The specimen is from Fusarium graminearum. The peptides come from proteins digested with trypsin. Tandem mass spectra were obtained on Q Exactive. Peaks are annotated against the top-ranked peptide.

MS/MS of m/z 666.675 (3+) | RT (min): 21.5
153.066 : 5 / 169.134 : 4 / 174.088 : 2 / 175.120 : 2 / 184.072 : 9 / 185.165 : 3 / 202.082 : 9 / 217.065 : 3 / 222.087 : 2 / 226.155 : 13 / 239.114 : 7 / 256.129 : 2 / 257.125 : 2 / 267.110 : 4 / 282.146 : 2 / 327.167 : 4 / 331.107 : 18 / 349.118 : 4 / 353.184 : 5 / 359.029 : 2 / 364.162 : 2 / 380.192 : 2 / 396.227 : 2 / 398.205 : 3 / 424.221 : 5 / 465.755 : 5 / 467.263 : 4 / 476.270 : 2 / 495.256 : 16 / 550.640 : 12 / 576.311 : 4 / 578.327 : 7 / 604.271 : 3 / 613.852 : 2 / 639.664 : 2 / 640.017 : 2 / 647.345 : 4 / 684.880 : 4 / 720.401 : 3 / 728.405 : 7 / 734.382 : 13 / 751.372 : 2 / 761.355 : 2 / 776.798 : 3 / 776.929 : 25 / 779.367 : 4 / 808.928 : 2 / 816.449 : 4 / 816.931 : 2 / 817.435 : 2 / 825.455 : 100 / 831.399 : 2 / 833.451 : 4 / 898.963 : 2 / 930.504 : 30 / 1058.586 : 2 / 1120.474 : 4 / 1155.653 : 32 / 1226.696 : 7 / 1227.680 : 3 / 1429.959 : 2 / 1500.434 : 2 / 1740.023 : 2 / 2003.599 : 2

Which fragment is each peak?
175.120 -> y1+ +R, 576.311 -> y6+, 647.345 -> y7+ +A, 734.382 -> y8+ +S, 833.451 -> y9+ +V, 930.504 -> y10+ +P, 465.755 -> y10++, 1155.653 -> y12+ +PK, 578.327 -> y12++, 1226.696 -> y13+ +A, 613.852 -> y13++, 684.880 -> y15++ +AA, 728.405 -> y16++ +S, 776.929 -> y17++ +P, 825.455 -> y18++ +P, 898.963 -> y19++ +M(+15.99), 202.082 -> b3+ +GGS, 349.118 -> b4+ +M(+15.99), 816.449 -> y18-H2O++, 184.072 -> b3-H2O+, 331.107 -> b4-H2O+, 779.367 -> b10-CH4SO+, 174.088 -> a3+, 226.155 -> internal PK, 256.129 -> internal PSA, 282.146 -> internal PPS, 327.167 -> internal PSAA, 353.184 -> internal PPSA, 398.205 -> internal PSAAA, 424.221 -> internal PPSAA, 495.256 -> internal PPSAAA

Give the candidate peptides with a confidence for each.
#1 GGSM(+15.99)PPSAAAPKPVSATTGAAR, 99%